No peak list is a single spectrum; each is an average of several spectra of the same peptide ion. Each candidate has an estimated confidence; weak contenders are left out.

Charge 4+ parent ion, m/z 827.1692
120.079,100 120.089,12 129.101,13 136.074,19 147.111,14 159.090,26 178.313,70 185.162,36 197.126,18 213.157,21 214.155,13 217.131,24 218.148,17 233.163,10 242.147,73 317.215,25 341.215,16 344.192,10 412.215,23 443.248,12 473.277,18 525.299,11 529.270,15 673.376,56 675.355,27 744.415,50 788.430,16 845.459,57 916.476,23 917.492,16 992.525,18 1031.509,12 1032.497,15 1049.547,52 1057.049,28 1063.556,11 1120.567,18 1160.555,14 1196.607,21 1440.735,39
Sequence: GAIVGMTGYGESAPADKLFPFFGFTAENIVAK
Confidence: probable, 90%
Calculated mass: 3304.6478 Da
Protein match: Transketolase 2 (tktB, P33570)
Position in protein: 626-657
Assignments: 120.079 imm(F) | 242.147 b3 | 845.459 y8 | 673.376 y6 | 1049.547 y10 | 744.415 y7 | 1440.735 y13 | 185.162 internal-IV-CO | 317.215 y3 | 412.215 internal-PADK | 213.157 internal-IV | 1196.607 y11 | 136.074 imm(Y) | 992.525 y9 | 218.148 y2 | 341.215 b4 | 529.270 b6 | 147.111 y1 | 129.101 y1-H2O | 214.155 a3 | 525.299 internal-PADKL

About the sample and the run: This one is from Escherichia coli. The method of fragmentation was HCD.